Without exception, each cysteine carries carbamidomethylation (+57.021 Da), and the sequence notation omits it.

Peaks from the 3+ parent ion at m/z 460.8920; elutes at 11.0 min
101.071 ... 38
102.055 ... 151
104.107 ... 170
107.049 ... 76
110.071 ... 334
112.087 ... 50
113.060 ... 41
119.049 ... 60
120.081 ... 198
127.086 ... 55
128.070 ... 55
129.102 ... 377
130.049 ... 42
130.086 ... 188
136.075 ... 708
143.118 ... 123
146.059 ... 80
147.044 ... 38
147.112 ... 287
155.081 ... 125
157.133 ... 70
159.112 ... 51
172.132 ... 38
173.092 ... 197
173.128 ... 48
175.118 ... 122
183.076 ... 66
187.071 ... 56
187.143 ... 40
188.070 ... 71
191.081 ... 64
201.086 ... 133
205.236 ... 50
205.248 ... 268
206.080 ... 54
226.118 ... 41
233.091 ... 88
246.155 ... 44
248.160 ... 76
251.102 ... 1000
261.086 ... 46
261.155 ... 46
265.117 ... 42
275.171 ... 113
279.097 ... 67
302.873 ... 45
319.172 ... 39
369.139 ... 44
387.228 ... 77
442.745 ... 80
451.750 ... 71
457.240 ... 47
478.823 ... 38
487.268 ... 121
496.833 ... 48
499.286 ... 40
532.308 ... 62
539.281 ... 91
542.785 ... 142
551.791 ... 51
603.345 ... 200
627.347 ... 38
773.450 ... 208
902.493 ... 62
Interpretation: DYEAEGIAKD[+14.0157]GAK, uncertain, 45%; DYEAEGIAK[+14.0157]DGAK, uncertain, 45%
From protein: Methylcrotonoyl-CoA carboxylase beta chain, mitochondrial (Mccc2, Q3ULD5) | Protein positions: 412-424 | Taxon: Mus musculus | Neutral mass: 1379.654 Da
Assigned peaks (top candidate): y1 = 147.112; y3 = 275.171; y5 = 532.308; y6 = 603.345; y8 = 773.450; y8++ = 387.228; y9 = 902.493; y9++ = 451.750; y10++ = 487.268; y11++ = 551.791; b2 = 279.097; y1-H2O = 129.102; y1-NH3 = 130.086; y9-H2O++ = 442.745; y11-H2O++ = 542.785; b2-H2O = 261.086; a2 = 251.102; internal EA-CO = 173.092; internal EA-H2O = 183.076; internal EG = 187.071; internal EA = 201.086; imm(E) = 102.055; imm(Y) = 136.075

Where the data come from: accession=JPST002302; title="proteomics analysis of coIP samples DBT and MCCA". Sample: Mus musculus. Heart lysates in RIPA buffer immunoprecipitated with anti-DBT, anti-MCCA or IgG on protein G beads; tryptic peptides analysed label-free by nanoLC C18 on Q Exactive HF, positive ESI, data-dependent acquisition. Recorded for this sample: treatment: anti-MCCA antibody pull-down. The enzyme used for digestion was trypsin. The technique used to fragment the peptides was HCD.